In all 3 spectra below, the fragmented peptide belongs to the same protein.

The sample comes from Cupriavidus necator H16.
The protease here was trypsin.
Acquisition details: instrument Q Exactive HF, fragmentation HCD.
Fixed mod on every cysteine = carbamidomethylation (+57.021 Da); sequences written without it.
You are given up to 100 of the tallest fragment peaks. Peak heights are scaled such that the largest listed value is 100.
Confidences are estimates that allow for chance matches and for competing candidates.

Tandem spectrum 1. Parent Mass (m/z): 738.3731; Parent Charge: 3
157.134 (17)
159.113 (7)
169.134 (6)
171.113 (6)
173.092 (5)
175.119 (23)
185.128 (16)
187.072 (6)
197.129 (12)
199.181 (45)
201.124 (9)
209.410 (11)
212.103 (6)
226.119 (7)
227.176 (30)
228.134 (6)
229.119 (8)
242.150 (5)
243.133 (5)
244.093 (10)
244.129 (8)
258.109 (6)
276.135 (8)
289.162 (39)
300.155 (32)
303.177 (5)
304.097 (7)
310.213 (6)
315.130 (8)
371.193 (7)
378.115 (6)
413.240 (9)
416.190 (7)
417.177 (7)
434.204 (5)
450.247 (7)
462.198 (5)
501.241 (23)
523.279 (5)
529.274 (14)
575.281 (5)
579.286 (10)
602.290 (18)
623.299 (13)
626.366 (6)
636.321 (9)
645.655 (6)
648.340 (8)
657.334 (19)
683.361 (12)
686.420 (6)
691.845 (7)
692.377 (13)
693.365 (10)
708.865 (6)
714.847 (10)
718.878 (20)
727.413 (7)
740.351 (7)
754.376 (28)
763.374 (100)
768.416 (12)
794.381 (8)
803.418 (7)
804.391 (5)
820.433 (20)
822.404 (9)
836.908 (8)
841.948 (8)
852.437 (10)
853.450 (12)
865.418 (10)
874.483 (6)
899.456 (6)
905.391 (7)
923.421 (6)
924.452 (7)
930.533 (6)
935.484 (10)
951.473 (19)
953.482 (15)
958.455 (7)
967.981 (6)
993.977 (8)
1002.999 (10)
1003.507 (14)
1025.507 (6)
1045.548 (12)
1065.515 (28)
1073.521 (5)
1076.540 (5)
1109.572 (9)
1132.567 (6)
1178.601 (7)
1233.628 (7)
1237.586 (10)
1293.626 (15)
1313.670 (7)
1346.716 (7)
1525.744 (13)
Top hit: LLADAGFPN(+0.98)GFGVTLHTPN(+0.98)NR (confidence 0.95)
Fragment ions: 175.12 is y1; 199.18 is a2; 227.18 is b2; 244.09 is DAG internal; 258.11 is ADA internal; 276.14 is AGF internal; 289.16 is y2; 300.16 is LAD internal; 315.13 is ADAG internal; 371.19 is LADA internal; 413.24 is b4; 417.18 is GFPN(+0.98) internal; 501.24 is y4; 602.29 is y5; 657.33 is y12^2+; 714.85 is y13^2+; 754.38 is y14-H2O^2+; 763.37 is y14^2+; 836.91 is y15^2+; 852.44 is y7; 865.42 is y16^2+; 953.48 is y8; 958.46 is y18^2+; 993.98 is y19^2+; 1109.57 is y10; 1313.67 is y12; 1525.74 is y14

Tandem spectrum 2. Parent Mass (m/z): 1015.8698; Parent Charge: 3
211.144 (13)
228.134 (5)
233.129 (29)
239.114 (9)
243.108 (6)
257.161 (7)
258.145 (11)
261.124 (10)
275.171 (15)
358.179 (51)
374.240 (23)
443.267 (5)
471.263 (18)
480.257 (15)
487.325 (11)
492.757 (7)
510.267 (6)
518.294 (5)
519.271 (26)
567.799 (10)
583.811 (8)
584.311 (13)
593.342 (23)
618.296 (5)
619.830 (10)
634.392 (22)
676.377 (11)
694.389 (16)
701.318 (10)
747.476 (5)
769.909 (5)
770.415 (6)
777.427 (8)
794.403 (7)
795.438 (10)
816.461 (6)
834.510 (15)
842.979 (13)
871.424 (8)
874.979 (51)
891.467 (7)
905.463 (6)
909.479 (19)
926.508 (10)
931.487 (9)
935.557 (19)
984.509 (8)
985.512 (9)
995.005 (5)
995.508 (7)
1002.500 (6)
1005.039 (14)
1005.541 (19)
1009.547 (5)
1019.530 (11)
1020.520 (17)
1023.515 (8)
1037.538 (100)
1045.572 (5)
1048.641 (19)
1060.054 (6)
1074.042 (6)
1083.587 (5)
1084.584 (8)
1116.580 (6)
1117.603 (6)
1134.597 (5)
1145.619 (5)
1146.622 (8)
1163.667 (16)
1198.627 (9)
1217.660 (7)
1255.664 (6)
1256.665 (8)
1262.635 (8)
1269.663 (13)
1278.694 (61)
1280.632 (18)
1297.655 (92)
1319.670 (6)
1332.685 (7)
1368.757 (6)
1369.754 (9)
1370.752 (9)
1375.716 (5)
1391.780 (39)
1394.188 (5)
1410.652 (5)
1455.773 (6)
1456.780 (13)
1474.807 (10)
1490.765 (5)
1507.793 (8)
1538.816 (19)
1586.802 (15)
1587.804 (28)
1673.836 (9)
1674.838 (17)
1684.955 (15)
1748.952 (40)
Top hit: HTIQLTTNQPYPLM(+15.99)LN(+0.98)DLTSIFIVQK (confidence 0.99)
Fragment ions: 211.14 is PL internal; 228.13 is VQ internal; 233.13 is PY-CO internal; 239.11 is b2; 243.11 is NQ internal; 257.16 is y2-H2O; 258.15 is y2-NH3; 261.12 is PY internal; 275.17 is y2; 358.18 is PYP internal; 374.24 is y3; 471.26 is PYPL internal; 480.26 is b4; 487.33 is y4; 510.27 is b9-H2O^2+; 519.27 is b9^2+; 567.80 is b10^2+; 593.34 is b5; 618.30 is PYPLM(+15.99) internal; 634.39 is y5; 676.38 is b6-H2O; 694.39 is b6; 701.32 is PLM(+15.99)LN(+0.98)D internal; 747.48 is y6; 769.91 is y13^2+; 770.42 is y13^2+ M+1; 777.43 is b7-H2O; 795.44 is b7; 834.51 is y7; 842.98 is y15-CH4SO^2+; 874.98 is y15^2+; 891.47 is b8-H2O; 909.48 is b8; 935.56 is y8; 1005.04 is y17^2+; 1005.54 is y17^2+ M+1; 1009.55 is a9; 1019.53 is b9-H2O; 1020.52 is b9-NH3; 1037.54 is b9; 1048.64 is y9; 1060.05 is y18-H2O^2+; 1116.58 is b10-H2O; 1134.60 is b10; 1163.67 is y10; 1269.66 is a11; 1278.69 is y11; 1280.63 is b11-NH3; 1297.66 is b11; 1391.78 is y12; 1474.81 is y13-CH4SO; 1490.77 is b13-NH3; 1507.79 is b13; 1538.82 is y13; 1684.96 is y15-CH4SO; 1748.95 is y15

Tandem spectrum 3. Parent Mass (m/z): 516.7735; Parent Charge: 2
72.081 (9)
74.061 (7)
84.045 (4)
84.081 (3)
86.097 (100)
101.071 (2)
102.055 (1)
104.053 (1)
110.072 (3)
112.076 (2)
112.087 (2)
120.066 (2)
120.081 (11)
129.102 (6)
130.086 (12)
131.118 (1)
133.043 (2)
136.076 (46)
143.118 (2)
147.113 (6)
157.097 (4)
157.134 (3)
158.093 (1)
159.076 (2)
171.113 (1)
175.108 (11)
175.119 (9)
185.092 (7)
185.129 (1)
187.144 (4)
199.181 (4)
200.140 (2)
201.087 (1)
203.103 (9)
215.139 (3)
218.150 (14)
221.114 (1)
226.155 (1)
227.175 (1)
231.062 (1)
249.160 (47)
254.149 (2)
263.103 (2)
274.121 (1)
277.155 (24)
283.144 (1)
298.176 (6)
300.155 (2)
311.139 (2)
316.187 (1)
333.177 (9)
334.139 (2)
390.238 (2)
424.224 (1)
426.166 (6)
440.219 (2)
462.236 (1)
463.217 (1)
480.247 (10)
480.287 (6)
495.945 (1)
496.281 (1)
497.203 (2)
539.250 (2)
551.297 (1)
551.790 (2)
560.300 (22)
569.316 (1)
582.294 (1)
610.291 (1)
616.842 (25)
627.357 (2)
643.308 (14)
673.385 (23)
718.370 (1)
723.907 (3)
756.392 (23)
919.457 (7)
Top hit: IYLYFDAK (confidence 0.99)
Fragment ions: 84.08 is imm(K-NH3); 86.10 is imm(L/I); 120.08 is imm(F); 129.10 is y1-H2O; 130.09 is y1-NH3; 136.08 is imm(Y); 147.11 is y1; 200.14 is y2-H2O; 218.15 is y2; 249.16 is a2; 263.10 is FD internal; 277.16 is b2; 283.14 is YF-CO internal; 311.14 is YF internal; 333.18 is y3; 334.14 is FDA internal; 390.24 is b3; 424.22 is LYF internal; 426.17 is YFD internal; 440.22 is YLY internal; 462.24 is y4-H2O; 463.22 is y4-NH3; 480.25 is y4; 497.20 is YFDA internal; 539.25 is LYFD internal; 643.31 is y5; 756.39 is y6; 919.46 is y7

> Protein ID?
ABC transporter substrate-binding protein (H16_A3298, Q0K6J9).

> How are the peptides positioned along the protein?
HTIQLTTNQPYPLMLNDLTSIFIVQK (143-168), IYLYFDAK (271-278), LLADAGFPNGFGVTLHTPNNR (356-376).

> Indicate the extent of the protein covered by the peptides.
Covered: 55 of 528 residues = 10%.